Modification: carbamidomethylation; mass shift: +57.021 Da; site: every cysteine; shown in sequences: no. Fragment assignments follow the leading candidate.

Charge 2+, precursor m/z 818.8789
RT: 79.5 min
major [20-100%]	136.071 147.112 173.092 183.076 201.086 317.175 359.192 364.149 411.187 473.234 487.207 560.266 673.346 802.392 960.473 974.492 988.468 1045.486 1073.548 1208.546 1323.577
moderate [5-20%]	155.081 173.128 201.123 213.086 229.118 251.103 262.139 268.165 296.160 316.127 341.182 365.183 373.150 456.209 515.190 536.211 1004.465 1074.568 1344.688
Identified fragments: 147.112 y1 +K, 262.139 y2 +D, 359.192 y3 +P, 473.234 y4 +N, 560.266 y5 +S, 673.346 y6 +I, 802.392 y7 +E, 988.468 y8 +W, 1045.486 y9 +G, 1208.546 y10 +Y, 1323.577 y11 +D, 201.086 b2 +EA, 341.182 y3-H2O, 456.209 y4-NH3, 183.076 b2-H2O, 296.160 b3-H2O, 411.187 b4-H2O, 173.092 a2, 173.128 IS-CO internal, 201.123 IS internal, 213.086 PD internal, 229.118 ID internal, 316.127 WE internal, 373.150 GWE internal, 536.211 YGWE internal
First choice: EAIDYGWEISNPDK, 99%
Chemical formula: C73H105N17O26 | Theoretical neutral mass: 1635.7417 Da | Explained intensity: 71% | Cleavages seen: 12 of 13 | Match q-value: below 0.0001 | Observed mass: 1635.743 Da | Order taken from the database: E1-A2

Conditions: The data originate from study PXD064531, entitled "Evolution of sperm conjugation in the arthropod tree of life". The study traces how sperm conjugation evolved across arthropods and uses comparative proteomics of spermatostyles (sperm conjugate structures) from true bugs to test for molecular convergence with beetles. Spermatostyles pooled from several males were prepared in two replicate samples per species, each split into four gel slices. Sample conditions: organism: Cuerna striata; material: spermatostyles (pooled from several males); extract: SDS-PAGE gel slice, in-gel tryptic digest; fraction: gel slice 2. Proteolytic enzyme: trypsin. Spectra were acquired on Orbitrap Fusion Lumos.